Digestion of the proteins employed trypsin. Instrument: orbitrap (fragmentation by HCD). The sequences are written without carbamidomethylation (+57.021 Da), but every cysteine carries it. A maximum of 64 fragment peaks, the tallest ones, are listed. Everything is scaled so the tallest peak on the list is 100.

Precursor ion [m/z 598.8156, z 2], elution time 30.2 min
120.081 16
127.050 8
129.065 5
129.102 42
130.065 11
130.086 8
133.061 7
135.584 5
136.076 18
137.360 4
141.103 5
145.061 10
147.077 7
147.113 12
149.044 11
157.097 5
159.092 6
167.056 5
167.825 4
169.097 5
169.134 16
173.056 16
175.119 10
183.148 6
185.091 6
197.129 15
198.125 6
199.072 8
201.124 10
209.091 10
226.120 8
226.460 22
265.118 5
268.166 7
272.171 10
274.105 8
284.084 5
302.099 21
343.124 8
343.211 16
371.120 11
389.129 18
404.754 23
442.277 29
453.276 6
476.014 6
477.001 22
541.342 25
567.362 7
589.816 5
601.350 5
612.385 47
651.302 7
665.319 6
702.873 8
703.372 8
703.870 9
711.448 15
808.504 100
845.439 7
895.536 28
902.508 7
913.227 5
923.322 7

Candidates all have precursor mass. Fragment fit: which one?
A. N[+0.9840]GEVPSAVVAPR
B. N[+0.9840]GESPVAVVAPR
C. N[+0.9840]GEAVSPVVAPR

It is B, N[+0.9840]GESPVAVVAPR.

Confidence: 98%
Peak assignments: internal AP-CO (141.103); a2 (145.061); internal SP-CO (157.097); internal AP (169.097); internal PV-CO (169.134); b2 (173.056); y1 (175.119); internal SP (185.091); internal PV (197.129); internal PVA (268.166); y2 (272.171); a3 (274.105); b3-H2O (284.084); b3 (302.099); y3 (343.211); b4-H2O (371.120); b4 (389.129); y8 2+ (404.754); y4 (442.277); y5 (541.342); precursor-H2O 2+ (589.816); y6 (612.385); y7 (711.448); y8 (808.504); y9 (895.536)